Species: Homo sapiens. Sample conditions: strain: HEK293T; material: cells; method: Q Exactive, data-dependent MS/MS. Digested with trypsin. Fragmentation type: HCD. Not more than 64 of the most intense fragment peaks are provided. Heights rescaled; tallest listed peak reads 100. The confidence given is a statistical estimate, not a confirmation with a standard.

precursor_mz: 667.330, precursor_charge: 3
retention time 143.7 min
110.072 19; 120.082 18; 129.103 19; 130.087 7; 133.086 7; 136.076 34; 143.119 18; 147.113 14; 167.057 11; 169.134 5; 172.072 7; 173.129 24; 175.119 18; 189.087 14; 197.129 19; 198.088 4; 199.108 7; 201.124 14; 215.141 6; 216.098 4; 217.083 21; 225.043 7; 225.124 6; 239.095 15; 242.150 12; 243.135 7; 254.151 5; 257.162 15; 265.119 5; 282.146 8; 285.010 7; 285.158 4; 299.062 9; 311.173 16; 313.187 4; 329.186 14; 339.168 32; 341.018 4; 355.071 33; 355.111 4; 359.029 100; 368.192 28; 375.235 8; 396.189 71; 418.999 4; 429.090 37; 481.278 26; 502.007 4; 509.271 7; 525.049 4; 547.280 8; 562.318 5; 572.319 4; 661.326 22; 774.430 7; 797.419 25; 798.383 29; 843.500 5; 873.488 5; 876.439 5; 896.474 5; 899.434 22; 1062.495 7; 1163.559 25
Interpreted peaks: 175.119 y1 +R; 375.235 y3 +IS; 547.280 y5 +GD; 661.326 y6 +N; 798.383 y7 +H; 899.434 y8 +T; 1062.495 y9 +Y; 1163.559 y10 +T; 225.124 b2 +[Gln->pyro-Glu]-QI; 282.146 b3 +G; 339.168 b4 +G; 396.189 b5 +G; 509.271 b6 +I; 265.119 b3-NH3; 197.129 a2; 254.151 a3; 311.173 a4; 368.192 a5; 481.278 a6; 172.072 int GGG; 285.158 int IGGG; 110.072 H immonium; 136.076 Y immonium
Interpretation: [Gln->pyro-Glu]-QIGGGIQSITYTHNGDISR (fairly high, 90%)
Formula: C85H134N26O30 | Calculated monoisotopic mass: 1998.9759 Da | Intensity explained: 44% | Organism: Homo sapiens | Order not shown by the fragments: Q1-I2, Q7-I9, G15-D16, I17-S18